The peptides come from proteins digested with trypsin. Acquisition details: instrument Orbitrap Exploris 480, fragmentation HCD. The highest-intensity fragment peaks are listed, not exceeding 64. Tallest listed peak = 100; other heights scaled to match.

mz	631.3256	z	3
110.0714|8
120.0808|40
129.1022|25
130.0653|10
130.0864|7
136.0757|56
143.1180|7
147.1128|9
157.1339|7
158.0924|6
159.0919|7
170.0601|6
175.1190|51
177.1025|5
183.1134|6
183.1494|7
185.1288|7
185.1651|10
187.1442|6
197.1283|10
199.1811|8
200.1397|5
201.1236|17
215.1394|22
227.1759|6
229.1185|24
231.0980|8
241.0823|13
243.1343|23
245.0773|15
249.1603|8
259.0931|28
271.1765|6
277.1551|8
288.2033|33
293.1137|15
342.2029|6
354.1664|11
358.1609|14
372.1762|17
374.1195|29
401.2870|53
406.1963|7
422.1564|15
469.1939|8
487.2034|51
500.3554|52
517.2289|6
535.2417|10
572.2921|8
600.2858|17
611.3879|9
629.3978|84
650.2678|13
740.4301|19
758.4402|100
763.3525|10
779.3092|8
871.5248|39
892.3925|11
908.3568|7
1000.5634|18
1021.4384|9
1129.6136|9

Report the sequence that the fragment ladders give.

A precursor at m/z 631.3256 with charge 3+ means a neutral mass of 1890.955 Da.

y-ion ladder, read starting at the C-terminus, from H2O plus a proton (19.018):
y1 175.1190: +156.1012 = R
y2 288.2033: +113.0843 = L/I
y3 401.2870: +113.0837 = L/I
y4 500.3554: +99.0684 = V
y5 629.3978: +129.0424 = E
y6 758.4402: +129.0424 = E
y7 871.5248: +113.0846 = L/I
y8 1000.5634: +129.0386 = E
y9 1129.6136: +129.0502 = E
Beyond the last y ion, up to the whole peptide (MH+): 762.35 = a gap, not read here

b fragments, read from the N-terminus, starting with one proton (1.007):
b2 229.1185: +228.1112 = a mass that would fit D + L/I, or E + V, or M + P
b3 358.1609: +129.0424 = E
b4 487.2034: +129.0425 = E
b5 600.2858: +113.0824 = L/I
b6 763.3525: +163.0667 = Y
b7 892.3925: +129.0400 = E
b8 1021.4384: +129.0459 = E

Result: (228.1112 Da)EELYEELEEVLLR, incomplete where a mass is shown. L = Leu or Ile.

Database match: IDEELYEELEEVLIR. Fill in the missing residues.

228.1112 Da is ID, whose residues add up to 228.111.
Its calculated mass is 1890.946 Da, and the precursor gives 1890.955.

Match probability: 99%
Interpreted peaks:
136.0757  immonium Y
158.0924  y1-NH3
175.1190  y1
199.1811  internal-LI-CO
201.1236  a2
215.1394  internal-EL-CO
227.1759  internal-LI
229.1185  b2
231.0980  internal-EE-CO
241.0823  internal-EE-H2O
243.1343  internal-EL
245.0773  internal-DE
249.1603  internal-LY-CO
259.0931  internal-EE
271.1765  y2-NH3
277.1551  internal-LY
288.2033  y2
293.1137  internal-YE
342.2029  internal-EVL
354.1664  internal-EEL-H2O
358.1609  b3
372.1762  internal-EEL
374.1195  internal-DEE
401.2870  y3
406.1963  internal-ELY
422.1564  internal-YEE
469.1939  b4-H2O
487.2034  b4
500.3554  y4
535.2417  internal-EELY
572.2921  a5
600.2858  b5
611.3879  y5-H2O
629.3978  y5
740.4301  y6-H2O
758.4402  y6
763.3525  b6
871.5248  y7
892.3925  b7
1000.5634  y8
1021.4384  b8
1129.6136  y9